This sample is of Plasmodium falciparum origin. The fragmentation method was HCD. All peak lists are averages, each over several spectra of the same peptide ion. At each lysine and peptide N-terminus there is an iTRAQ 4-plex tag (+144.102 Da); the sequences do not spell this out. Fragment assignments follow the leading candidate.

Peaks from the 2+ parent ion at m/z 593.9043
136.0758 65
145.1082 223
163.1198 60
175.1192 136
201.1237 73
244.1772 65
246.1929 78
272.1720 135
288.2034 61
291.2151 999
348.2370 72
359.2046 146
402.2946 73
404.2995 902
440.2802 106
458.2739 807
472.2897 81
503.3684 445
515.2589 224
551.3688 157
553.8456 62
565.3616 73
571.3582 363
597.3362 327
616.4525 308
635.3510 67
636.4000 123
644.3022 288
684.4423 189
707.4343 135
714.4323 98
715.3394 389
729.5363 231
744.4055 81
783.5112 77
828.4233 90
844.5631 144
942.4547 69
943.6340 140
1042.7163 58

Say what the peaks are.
[(145.1082, "intact tag"), (244.1772, "b1+"), (291.2151, "y1+"), (404.2995, "y2+"), (458.2739, "b3+"), (503.3684, "y3+"), (571.3582, "b4+"), (616.4525, "y4+"), (684.4423, "b5+"), (729.5363, "y5+"), (783.5112, "b6+"), (844.5631, "y6+"), (943.6340, "y7+")]

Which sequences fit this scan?
VVDLLVIK
Probability correct: 0.99

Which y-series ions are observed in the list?
y1, y2, y3, y4, y5, y6 and y7.

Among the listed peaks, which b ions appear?
b1, b3, b4, b5 and b6.

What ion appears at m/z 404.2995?
m/z 404.2995 corresponds to y2+, i.e. the last 2 residues (IK), charge 1+.